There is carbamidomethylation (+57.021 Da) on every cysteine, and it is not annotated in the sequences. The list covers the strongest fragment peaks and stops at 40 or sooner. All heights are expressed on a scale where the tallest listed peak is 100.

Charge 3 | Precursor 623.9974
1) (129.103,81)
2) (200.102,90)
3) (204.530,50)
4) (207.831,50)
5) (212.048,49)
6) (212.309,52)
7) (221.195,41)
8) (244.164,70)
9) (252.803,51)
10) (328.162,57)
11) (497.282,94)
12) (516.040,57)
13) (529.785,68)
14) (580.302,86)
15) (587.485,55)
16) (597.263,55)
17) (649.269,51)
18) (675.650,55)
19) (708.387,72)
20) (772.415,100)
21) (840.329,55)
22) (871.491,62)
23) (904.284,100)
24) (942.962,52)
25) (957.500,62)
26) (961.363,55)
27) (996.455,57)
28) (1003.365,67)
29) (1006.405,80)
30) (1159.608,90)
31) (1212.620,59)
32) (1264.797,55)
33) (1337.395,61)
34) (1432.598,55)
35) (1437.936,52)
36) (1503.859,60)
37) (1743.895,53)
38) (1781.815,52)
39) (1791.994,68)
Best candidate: AGAQGAAAITTSGSTKPPGAR, strong
PTMs: none; Elemental formula: C77H132N26O28; Theoretical neutral mass: 1868.9704 Da; Matched intensity: 22%; Backbone bonds with an ion: 6 of 20; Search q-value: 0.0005; From protein: NAC-alpha domain-containing protein 1 (Nacad, Q5SWP3); Protein's organism: Mus musculus; Precursor neutral mass: 1868.970 Da
Peak annotations: b3+ at 200.102; b4+ at 328.162; y5+ at 497.282; y11++ at 529.785; y12++ at 580.302; y10+ at 957.500; y12+ at 1159.608

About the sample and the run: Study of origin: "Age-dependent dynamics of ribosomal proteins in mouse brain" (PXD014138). The sample under study is from Mus musculus. The sample: strain: CD-1 IGS. Peptides were generated by digestion with trypsin. MS used: Orbitrap Fusion.